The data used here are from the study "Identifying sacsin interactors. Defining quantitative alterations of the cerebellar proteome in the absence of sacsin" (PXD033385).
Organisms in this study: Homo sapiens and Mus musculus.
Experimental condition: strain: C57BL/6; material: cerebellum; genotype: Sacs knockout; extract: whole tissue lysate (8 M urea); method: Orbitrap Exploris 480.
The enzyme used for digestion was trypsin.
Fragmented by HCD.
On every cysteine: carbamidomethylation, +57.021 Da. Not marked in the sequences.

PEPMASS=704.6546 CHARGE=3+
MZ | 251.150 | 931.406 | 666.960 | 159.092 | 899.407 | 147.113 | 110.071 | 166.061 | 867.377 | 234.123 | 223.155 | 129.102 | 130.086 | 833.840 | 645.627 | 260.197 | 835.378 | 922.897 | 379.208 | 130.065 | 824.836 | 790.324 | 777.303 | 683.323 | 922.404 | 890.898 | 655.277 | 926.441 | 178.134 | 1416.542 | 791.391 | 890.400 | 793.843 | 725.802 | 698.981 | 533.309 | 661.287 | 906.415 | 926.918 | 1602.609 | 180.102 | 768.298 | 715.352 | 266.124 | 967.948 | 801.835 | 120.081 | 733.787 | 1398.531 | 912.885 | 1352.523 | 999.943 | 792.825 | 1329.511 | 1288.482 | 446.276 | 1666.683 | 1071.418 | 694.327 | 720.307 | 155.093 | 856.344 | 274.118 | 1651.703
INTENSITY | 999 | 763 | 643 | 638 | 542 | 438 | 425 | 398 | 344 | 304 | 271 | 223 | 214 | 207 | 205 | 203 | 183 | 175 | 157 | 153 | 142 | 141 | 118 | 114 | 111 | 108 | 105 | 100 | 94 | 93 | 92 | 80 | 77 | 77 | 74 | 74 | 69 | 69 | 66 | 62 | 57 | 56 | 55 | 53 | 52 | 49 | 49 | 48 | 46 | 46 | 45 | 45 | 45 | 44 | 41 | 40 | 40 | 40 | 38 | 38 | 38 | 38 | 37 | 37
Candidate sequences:
- LHQFFRDM[Oxidation]DDEESWIK (firm, 99%)
Modified residues: oxidation on M8
Formula: C94H134N24O30S
Theoretical neutral mass: 2110.9418 Da
Precursor error: +0.1 ppm
Matched intensity: 74%
Measured neutral mass: 2110.942 Da
Fragment assignments:
m/z 251.150: b2+
m/z 931.406: y14++
m/z 666.960: y15+++
m/z 159.092: imm. W
m/z 899.407: y14-CH4SO++
m/z 147.113: y1+
m/z 110.071: imm. H
m/z 867.377: y13++
m/z 223.155: a2+
m/z 129.102: y1-H2O+
m/z 130.086: y1-NH3+
m/z 833.840: b13++
m/z 260.197: y2+
m/z 835.378: y13-CH4SO++
m/z 922.897: y14-NH3++
m/z 379.208: b3+
m/z 824.836: b13-H2O++
m/z 790.324: b12++
m/z 683.323: precursor-CH4SO+++
m/z 922.404: y14-H2O++
m/z 791.391: y6+
m/z 793.843: y12++
m/z 725.802: b11++
m/z 698.981: precursor-NH3+++
m/z 533.309: y4+
m/z 661.287: b10++
m/z 906.415: y7+
m/z 266.124: int(HQ)
m/z 120.081: imm. F
m/z 999.943: y15++
m/z 446.276: y3+
m/z 1666.683: b13+
m/z 720.307: y11++
m/z 274.118: int(SW)